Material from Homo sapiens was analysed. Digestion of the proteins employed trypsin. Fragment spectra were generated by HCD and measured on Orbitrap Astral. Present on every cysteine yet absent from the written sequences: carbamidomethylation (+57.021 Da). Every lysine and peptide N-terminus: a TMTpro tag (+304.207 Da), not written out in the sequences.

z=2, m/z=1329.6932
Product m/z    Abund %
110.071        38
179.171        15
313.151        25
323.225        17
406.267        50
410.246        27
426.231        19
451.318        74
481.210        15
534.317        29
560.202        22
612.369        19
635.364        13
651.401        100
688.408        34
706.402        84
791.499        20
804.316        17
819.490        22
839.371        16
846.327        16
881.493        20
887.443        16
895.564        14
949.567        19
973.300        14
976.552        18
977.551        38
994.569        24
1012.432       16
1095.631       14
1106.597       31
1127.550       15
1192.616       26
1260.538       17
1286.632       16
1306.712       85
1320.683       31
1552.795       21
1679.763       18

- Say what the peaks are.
    313.151 int(PNT)
  406.267 b1
  426.231 int(PNTL)
  451.318 y1
  534.317 b2
  635.364 b3
  651.401 y3
  688.408 b4-H2O
  706.402 b4
  819.490 b5
  881.493 y5
  976.552 y6-H2O
  977.551 b7
  994.569 y6
  1095.631 y7
  1106.597 b8
  1192.616 y8-NH3
  1306.712 y9
  1320.683 p-H2O^2
  1552.795 y11

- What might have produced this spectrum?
  TQTAIASEDMPNTLTEAEK, probability 0.99

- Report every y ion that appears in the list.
  y1, y3, y5, y6, y7, y9 and y11.